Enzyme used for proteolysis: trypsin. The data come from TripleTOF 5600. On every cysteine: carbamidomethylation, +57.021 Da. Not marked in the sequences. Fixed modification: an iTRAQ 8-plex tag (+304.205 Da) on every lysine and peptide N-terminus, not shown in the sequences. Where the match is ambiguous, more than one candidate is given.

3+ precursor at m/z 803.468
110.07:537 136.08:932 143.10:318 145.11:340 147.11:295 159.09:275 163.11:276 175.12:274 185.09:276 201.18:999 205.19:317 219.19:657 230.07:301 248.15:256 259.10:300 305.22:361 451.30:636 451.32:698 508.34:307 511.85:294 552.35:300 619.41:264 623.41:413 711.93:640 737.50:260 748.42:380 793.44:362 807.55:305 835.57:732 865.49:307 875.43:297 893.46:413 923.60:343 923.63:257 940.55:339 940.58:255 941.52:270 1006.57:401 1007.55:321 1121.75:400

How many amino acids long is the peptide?
13 amino acid residues.

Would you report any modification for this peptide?
The answer is no.

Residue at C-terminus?
Lysine [K].

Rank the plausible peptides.
KVSVVWDAYEATK
Probability correct: 99%

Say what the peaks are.
ion	m/z
imm Y	136.08
imm W	159.09
y1+	451.32
b4++	511.85
y3+	623.41
b7++	711.93
b3+	923.60
b5+	1121.75

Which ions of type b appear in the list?
b3, b4, b5 and b7.